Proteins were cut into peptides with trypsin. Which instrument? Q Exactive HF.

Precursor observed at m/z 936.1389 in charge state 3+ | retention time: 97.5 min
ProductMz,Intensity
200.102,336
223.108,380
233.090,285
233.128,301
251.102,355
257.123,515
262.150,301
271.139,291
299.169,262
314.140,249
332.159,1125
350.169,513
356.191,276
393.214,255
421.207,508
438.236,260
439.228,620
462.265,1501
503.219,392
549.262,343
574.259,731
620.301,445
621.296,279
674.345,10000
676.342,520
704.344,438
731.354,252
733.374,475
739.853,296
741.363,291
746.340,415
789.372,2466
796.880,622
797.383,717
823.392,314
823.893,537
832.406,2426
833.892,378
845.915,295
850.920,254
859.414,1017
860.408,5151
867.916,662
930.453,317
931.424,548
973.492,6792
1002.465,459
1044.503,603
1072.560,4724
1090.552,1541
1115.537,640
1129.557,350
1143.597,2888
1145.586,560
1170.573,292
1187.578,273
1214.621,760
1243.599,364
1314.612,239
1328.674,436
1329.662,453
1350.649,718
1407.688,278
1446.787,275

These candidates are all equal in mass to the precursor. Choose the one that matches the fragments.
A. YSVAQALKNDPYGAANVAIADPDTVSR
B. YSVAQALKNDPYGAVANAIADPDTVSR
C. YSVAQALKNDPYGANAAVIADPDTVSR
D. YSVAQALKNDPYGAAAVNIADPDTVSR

C.

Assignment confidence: confident
Peak annotations:
| m/z | ion |
|---|---|
| 262.150 | y2 +SR |
| 462.265 | y4 +TV |
| 674.345 | y6 +PD |
| 789.372 | y7 +D |
| 860.408 | y8 +A |
| 973.492 | y9 +I |
| 1072.560 | y10 +V |
| 1143.597 | y11 +A |
| 1214.621 | y12 +A |
| 1328.674 | y13 +N |
| 1129.557 | y22²⁺ |
| 251.102 | b2 +YS |
| 350.169 | b3 +V |
| 421.207 | b4 +A |
| 549.262 | b5 +Q |
| 620.301 | b6 +A |
| 733.374 | b7 +L |
| 1090.552 | b10 +KND |
| 1350.649 | b12 +PY |
| 1407.688 | b13 +G |
| 704.344 | b13²⁺ |
| 739.853 | b14²⁺ +A |
| 796.880 | b15²⁺ +N |
| 832.406 | b16²⁺ +A |
| 867.916 | b17²⁺ +A |
| 233.090 | b2-H2O |
| 332.159 | b3-H2O |
| 1170.573 | b11-NH3 |
| 731.354 | b14-NH3²⁺ |
| 823.392 | b16-H2O²⁺ |
| 823.893 | b16-NH3²⁺ |
| 859.414 | b17-NH3²⁺ |
| 223.108 | a2 |
| 393.214 | a4 |
| 930.453 | precursor-NH3³⁺ |
| 200.102 | internal-AQ |
| 257.123 | internal-ANA |
| 271.139 | internal-AQA |
| 299.169 | internal-VAQ |
| 356.191 | internal-NAAV |
| 503.219 | internal-PYGAN |
| 574.259 | internal-PYGANA |
| 797.383 | b15²⁺+i |